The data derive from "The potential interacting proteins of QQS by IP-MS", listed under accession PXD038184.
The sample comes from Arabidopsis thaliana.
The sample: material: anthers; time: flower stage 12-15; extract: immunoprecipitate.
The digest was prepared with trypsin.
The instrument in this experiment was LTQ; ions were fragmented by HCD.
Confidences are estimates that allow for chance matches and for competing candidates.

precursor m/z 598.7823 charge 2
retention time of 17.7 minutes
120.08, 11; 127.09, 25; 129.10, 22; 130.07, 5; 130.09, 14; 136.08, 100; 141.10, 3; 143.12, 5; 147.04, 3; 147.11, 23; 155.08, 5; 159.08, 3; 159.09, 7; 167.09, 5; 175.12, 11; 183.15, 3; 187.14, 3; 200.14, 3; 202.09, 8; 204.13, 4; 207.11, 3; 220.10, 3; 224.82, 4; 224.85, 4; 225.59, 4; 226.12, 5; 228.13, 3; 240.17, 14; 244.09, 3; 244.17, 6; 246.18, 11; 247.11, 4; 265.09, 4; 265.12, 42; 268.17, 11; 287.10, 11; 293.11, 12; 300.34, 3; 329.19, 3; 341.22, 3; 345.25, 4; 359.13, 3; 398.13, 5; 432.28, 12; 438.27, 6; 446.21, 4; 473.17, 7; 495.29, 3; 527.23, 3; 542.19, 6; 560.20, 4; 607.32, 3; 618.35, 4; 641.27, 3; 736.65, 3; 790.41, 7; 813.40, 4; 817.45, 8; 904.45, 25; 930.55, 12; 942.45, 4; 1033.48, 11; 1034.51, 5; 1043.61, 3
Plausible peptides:
* YEND[Carbamidomethyl]WSVVK (0.90)
PTMs: carbamidomethylation on D4 | Elemental formula: C54H77N13O18 | Share of listed intensity explained: 57% | Measured neutral mass: 1195.550 Da
Fragment ions: immonium Y at 136.08, a2 at 265.12, y7 at 904.45, y1 at 147.11, y1-H2O at 129.10, y1-NH3 at 130.09, b2 at 293.11, y4 at 432.28, y2 at 246.18, ND[Carbamidomethyl] internal at 287.10, y8 at 1033.48, y6 at 790.41, immonium W at 159.09, ND[Carbamidomethyl]W internal at 473.17, ND[Carbamidomethyl]WS internal at 560.20, y3 at 345.25, y5 at 618.35, D[Carbamidomethyl]W internal at 359.13, EN internal at 244.09